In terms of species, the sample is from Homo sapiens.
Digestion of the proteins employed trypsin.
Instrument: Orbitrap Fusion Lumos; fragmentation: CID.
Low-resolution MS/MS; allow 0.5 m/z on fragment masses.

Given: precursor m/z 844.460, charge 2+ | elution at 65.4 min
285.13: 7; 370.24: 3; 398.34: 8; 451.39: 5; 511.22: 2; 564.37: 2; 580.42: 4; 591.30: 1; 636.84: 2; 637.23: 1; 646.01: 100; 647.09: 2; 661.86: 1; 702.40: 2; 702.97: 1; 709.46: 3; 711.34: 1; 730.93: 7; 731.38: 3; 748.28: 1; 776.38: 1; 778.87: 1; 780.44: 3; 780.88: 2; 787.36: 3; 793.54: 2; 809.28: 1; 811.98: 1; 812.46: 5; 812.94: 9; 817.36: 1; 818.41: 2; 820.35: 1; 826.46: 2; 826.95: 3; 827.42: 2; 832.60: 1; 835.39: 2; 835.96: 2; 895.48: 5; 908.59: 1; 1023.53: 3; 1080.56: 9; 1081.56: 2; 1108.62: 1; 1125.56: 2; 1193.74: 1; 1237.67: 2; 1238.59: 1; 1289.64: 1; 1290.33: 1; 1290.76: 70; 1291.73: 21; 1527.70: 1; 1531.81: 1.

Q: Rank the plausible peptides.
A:
#1 NLGIPLGQDAEEK[+304.2071] | secure, 99%

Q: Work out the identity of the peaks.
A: 285.13 [b3] | 370.24 [a4] | 398.34 [b4] | 451.39 [y1] | 580.42 [y2] | 636.84 [y9-H2O 2+] | 646.01 [y9 2+] | 702.40 [y10 2+] | 709.46 [y3] | 730.93 [y11 2+] | 780.44 [y4] | 787.36 [y12 2+] | 793.54 [b8] | 895.48 [y5] | 1023.53 [y6] | 1080.56 [y7] | 1081.56 [y7 13C] | 1108.62 [b11] | 1237.67 [b12] | 1238.59 [b12 13C] | 1290.76 [y9] | 1291.73 [y9 13C]

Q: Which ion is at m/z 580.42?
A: The ion observed at m/z 580.42 is y2. It represents the last 2 residues (EK), charge 1+.

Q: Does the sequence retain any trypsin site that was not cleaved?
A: No.